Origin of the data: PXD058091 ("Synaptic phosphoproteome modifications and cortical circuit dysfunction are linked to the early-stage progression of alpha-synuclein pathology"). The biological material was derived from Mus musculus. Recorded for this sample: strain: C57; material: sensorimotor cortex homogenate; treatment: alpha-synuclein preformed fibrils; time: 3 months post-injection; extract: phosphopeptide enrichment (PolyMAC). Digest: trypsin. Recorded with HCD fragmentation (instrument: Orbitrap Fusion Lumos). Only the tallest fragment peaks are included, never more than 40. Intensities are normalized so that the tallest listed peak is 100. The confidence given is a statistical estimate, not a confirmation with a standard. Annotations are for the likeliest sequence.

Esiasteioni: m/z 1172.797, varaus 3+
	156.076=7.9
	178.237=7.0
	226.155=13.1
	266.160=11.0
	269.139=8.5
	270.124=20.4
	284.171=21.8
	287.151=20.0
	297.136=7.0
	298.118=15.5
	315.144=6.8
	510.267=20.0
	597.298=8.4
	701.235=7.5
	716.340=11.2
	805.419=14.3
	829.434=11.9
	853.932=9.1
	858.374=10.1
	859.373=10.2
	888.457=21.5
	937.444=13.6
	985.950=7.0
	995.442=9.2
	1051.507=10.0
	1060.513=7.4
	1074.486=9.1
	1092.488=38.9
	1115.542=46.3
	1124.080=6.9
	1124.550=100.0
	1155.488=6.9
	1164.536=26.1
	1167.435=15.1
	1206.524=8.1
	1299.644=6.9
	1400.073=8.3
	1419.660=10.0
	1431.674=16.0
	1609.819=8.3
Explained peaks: y2 +HK at 284.171, y4 +PE at 510.267, y5 +S at 597.298, y7 +C[Carbamidomethyl]T at 858.374, y8 +H at 995.442, y9 +P at 1092.488, y10 +N at 1206.524, y12 +PK at 1431.674, y12 2+ at 716.340, y17 2+ at 985.950, b2 +QW at 315.144, y2-H2O at 266.160, y9-H2O at 1074.486, b2-H2O at 297.136, b2-NH3 at 298.118, b5-H2O at 701.235, a2 at 287.151, y7 iso1 at 859.373
Assignment: QWEC[Carbamidomethyl]DGENDC[Carbamidomethyl]HDHSDEAPKNPHC[Carbamidomethyl]TSPEHK
Match confidence: 90%
Lower-ranked matches: none
Modified residues: carbamidomethylation on C4, carbamidomethylation on C10 and carbamidomethylation on C23 | Formula: C141H202N46O55S3 | Monoisotopic mass: 3515.3586 Da | Explained intensity: 39% | Cleavages seen: 10 of 28 | From protein: Prolow-density lipoprotein receptor-related protein 1 (Lrp1, Q91ZX7) | Residues whose order the peaks leave open: Q1-W2, E3-D12, H13-A17, P18-K19, C23-T24, P26-E27, H28-K29